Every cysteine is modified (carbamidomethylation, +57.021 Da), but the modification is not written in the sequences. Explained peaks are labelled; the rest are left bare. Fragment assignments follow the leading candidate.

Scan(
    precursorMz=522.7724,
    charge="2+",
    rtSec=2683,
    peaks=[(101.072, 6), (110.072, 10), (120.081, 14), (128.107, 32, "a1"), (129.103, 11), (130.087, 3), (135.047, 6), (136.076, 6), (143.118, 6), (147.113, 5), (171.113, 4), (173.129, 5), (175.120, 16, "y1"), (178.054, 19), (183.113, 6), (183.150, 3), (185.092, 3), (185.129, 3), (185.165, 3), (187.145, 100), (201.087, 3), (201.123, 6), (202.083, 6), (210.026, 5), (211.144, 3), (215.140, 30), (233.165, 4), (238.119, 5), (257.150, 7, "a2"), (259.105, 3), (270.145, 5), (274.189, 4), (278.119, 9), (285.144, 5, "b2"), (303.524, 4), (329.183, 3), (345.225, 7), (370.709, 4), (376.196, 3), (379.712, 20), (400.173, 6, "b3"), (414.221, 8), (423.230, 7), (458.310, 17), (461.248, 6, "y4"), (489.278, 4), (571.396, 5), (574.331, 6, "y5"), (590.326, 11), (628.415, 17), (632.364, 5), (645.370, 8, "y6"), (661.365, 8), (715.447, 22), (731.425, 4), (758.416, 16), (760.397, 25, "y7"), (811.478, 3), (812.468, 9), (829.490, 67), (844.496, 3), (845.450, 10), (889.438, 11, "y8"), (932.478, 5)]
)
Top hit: (ac)-IEDALNATR
Reliability: probable
Chemical formula: C43H73N13O17 | Monoisotopic mass: 1043.5247 Da | Backbone bonds with an ion: 6 of 8 | Residues whose order the peaks leave open: N6-T8

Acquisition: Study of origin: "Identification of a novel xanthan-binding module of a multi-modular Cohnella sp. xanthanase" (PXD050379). The sample analysed here came from Cohnella sp. Experimental condition: strain: 56 VKM B-36720; genome: JAZDQE000000000; material: culture supernatant (secretome); extract: in-gel tryptic digest. Proteolytic enzyme: trypsin. Which instrument and fragmentation? Q Exactive HF and HCD.